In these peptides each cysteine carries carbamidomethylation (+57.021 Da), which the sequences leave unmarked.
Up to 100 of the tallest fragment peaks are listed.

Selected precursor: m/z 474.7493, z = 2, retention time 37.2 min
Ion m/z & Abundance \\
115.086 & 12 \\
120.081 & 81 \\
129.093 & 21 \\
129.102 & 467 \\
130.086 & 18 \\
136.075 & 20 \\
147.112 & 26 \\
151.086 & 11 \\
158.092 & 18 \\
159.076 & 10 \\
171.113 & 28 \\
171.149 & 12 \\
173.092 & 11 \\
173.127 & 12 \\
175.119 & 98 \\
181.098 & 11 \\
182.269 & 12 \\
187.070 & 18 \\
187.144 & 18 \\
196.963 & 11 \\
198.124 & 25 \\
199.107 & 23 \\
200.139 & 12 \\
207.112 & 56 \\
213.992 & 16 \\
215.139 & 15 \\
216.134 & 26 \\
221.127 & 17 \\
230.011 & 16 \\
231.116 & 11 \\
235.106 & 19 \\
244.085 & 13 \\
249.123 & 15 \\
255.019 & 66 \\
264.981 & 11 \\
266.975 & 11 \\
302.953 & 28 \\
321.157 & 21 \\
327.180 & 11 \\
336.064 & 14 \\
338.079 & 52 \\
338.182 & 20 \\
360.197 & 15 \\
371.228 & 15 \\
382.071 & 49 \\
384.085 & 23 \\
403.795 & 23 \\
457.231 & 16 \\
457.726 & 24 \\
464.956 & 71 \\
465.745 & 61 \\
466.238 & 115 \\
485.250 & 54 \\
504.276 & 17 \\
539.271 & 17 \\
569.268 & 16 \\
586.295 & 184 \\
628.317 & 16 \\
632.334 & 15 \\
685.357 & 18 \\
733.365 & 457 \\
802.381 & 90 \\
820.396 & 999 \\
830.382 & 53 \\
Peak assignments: 820.396 [y6] | 733.365 [y5] | 586.295 [y4] | 466.238 [prec-17^2] | 175.119 [y1] | 802.381 [y6-18] | 120.081 [imm. F] | 465.745 [prec-18^2] | 207.112 [int SF-28] | 485.250 [y3] | 216.134 [b2] | 198.124 [b2-18] | 199.107 [b2-17] | 321.157 [y2-17] | 338.182 [y2] | 136.075 [imm. Y] | 235.106 [int SF] | 158.092 [y1-17] | 221.127 [int FT-28] | 569.268 [y4-17] | 249.123 [int FT]
Rank 1: KSFTFYR
Reliability: confident
Runners-up: n/a
Monoisotopic mass: 947.4865 Da
Matched intensity: 64%
Species: Homo sapiens
Measured neutral mass: 947.484 Da

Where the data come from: Sampled organism(s): Homo sapiens. Fragmentation by HCD.